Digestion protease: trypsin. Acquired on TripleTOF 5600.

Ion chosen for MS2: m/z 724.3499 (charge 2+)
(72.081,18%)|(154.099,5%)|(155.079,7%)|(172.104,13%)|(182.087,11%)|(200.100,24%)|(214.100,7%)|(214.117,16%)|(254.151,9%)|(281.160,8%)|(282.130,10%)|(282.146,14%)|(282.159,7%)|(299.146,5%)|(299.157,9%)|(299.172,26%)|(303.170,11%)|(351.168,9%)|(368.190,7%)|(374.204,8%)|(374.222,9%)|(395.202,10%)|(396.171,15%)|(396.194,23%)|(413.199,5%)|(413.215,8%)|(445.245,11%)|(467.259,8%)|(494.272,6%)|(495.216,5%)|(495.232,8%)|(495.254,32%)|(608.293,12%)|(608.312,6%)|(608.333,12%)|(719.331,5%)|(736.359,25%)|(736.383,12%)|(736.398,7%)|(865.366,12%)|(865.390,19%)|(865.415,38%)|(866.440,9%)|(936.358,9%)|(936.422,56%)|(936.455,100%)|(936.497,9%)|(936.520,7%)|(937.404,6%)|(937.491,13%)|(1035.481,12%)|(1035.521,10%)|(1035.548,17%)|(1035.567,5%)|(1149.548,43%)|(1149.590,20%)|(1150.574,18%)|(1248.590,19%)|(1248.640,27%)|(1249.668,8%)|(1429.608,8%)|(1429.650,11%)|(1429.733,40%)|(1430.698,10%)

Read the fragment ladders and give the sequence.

With m/z 724.3499 and charge 2+, the precursor has a neutral mass of 1446.685 Da.

In the y series, reading runs from the C-terminus and begins at water plus a proton (19.018):
y ion 303.170: +284.152 = a gap that may be Q + R (this step gives no order)
y ion 374.222: +71.052 = A
y ion 445.245: +71.023 = A
y ion 608.312: +163.067 = Y
y ion 736.383: +128.071 = Q
y ion 865.415: +129.032 = E
y ion 936.455: +71.040 = A
y ion 1035.521: +99.066 = V
y ion 1149.548: +114.027 = N
Last y ion to MH+: 298.14 = residues left unassigned

b ions read from the N-terminal end; the starting point is a proton (1.007):
b2 200.100: +199.093 = a gap that may be A + Q (this step gives no order)
b3 299.172: +99.072 = V
b4 413.215: +114.043 = N

Putting the steps together: [199.093]VNVAEQYAA[284.152]. This is not a full sequence.

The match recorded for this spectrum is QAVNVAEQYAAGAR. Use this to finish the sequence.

199.093 = QA (calculated 199.096)
284.152 = GAR (calculated 284.160)
The whole peptide comes to 1446.722 Da, against 1446.685 measured.

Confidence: 99%
Peak identities:
- 303.170: y3
- 374.222: y4
- 445.245: y5
- 608.312: y6
- 736.383: y7
- 865.415: y8
- 936.455: y9
- 1035.521: y10
- 1149.548: y11
- 1248.640: y12
- 200.100: b2
- 299.172: b3
- 413.215: b4
- 719.331: y7-17
- 182.087: b2-18
- 281.160: b3-18
- 282.146: b3-17
- 395.202: b4-18
- 396.194: b4-17
- 494.272: b5-18
- 495.254: b5-17
- 172.104: a2
- 214.117: internal-VN
- 72.081: immonium V